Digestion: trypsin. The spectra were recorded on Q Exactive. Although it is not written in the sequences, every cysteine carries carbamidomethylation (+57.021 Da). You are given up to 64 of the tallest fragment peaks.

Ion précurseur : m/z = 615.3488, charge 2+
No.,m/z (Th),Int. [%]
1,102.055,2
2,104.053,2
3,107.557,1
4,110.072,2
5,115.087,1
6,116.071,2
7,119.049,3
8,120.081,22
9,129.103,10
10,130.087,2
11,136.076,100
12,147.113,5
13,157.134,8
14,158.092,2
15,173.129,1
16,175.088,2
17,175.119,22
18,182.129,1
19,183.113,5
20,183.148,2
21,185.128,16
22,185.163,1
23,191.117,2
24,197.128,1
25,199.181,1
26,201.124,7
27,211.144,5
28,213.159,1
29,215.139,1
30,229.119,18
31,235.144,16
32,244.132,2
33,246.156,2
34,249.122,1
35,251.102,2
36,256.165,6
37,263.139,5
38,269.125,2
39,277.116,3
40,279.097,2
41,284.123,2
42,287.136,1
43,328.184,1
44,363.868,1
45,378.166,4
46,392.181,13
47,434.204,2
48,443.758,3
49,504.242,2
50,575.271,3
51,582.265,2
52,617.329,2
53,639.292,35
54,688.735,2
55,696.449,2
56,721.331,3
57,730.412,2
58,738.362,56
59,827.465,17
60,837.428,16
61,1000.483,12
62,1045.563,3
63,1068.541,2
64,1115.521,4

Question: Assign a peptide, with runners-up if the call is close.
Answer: LAAFPLIEEAR
Confidence: 99%

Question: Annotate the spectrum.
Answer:
120.081,imm(F)
175.119,y1
827.465,y7
185.128,b2
157.134,a2
256.165,b3
1045.563,y9
617.329,y5
158.092,y1-NH3
102.055,imm(E)
246.156,y2
504.242,y4
730.412,y6
Probable co-eluting peptide: LDYVVGMFER (2+, m/z 614.81): b2 229.119, b3 392.181, y5 639.292, y6 738.362, y7 837.428, y9 1115.521